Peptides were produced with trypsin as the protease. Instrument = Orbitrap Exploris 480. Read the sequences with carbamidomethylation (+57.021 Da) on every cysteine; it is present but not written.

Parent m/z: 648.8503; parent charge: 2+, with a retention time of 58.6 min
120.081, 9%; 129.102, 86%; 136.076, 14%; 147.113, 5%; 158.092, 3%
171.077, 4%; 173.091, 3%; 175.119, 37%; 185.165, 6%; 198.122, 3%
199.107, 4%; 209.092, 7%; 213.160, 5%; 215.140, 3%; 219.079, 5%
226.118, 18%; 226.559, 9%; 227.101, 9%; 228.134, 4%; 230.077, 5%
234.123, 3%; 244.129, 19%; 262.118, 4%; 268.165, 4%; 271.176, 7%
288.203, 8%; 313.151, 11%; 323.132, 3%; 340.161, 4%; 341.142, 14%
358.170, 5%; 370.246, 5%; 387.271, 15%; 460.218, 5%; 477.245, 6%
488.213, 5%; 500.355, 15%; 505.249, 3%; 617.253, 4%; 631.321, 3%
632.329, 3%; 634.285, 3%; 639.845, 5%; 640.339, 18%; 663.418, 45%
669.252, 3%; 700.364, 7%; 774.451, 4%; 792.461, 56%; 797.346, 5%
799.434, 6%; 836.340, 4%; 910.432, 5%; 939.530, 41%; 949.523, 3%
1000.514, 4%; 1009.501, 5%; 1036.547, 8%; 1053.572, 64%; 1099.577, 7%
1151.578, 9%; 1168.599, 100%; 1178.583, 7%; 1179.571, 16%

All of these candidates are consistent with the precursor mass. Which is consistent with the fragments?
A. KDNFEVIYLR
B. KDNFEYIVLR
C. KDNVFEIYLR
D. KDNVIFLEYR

Choice B, KDNFEYIVLR. Matched b and y ions: 12 for A, 15 for B, 9 for C and 6 for D.

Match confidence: 0.99
Annotation: 1168.599 -> y(9); 1053.572 -> y(8); 792.461 -> y(6); 663.418 -> y(5); 939.530 -> y(7); 175.119 -> y(1); 244.129 -> b(2); 640.339 -> precursor-NH3²⁺; 226.118 -> b(2)-H2O; 500.355 -> y(4); 387.271 -> y(3); 341.142 -> b(3)-NH3; 136.076 -> immonium Y; 120.081 -> immonium F; 227.101 -> b(2)-NH3; 1151.578 -> y(9)-NH3; 288.203 -> y(2); 1036.547 -> y(8)-NH3; 271.176 -> y(2)-NH3; 185.165 -> IV-CO internal; 230.077 -> DN internal; 910.432 -> b(7); 370.246 -> y(3)-NH3; 213.160 -> IV internal; 797.346 -> b(6); 358.170 -> b(3); 1009.501 -> b(8); 639.845 -> precursor-H2O²⁺; 488.213 -> b(4)-NH3; 774.451 -> y(6)-H2O; 340.161 -> b(3)-H2O; 617.253 -> b(5)-NH3; 262.118 -> NF internal; 158.092 -> y(1)-NH3; 634.285 -> b(5); 234.123 -> NF-CO internal